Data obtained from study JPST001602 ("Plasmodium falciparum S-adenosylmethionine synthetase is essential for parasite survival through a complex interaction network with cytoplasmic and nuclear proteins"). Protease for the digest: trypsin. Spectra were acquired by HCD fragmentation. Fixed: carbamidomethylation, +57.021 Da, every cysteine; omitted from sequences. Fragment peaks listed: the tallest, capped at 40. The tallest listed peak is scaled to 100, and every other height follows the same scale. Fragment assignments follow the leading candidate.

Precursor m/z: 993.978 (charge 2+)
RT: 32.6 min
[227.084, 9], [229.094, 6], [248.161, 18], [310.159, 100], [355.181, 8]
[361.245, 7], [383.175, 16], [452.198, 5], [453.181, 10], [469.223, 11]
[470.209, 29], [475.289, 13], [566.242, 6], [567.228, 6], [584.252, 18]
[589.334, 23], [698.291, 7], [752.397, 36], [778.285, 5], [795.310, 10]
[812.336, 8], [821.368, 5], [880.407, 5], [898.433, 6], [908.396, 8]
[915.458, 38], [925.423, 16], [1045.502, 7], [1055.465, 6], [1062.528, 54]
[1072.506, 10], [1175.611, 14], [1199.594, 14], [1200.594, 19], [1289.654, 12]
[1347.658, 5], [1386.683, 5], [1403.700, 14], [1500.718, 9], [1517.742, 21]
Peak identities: 248.161 y2 +TK, 361.245 y3 +L, 475.289 y4 +N, 589.334 y5 +N, 752.397 y6 +Y, 915.458 y7 +Y, 1062.528 y8 +F, 1175.611 y9 +I, 1289.654 y10 +N, 1403.700 y11 +N, 1517.742 y12 +N, 470.209 b2 +DK(bio), 584.252 b3 +N, 698.291 b4 +N, 812.336 b5 +N, 925.423 b6 +I, 898.433 y7-NH3, 1045.502 y8-NH3, 1386.683 y11-NH3, 1500.718 y12-NH3, 452.198 b2-H2O, 453.181 b2-NH3, 566.242 b3-H2O, 567.228 b3-NH3, 795.310 b5-NH3, 908.396 b6-NH3, 1055.465 b7-NH3, 229.094 int NN, 469.223 int K(bio)N
Call: DK(bio)NNNIFYYNNLTK
Estimated confidence: 0.90
Close rivals: none
Mods: biotinylation on K2
Chemical formula: C89H131N23O27S
Intensity explained: 68%
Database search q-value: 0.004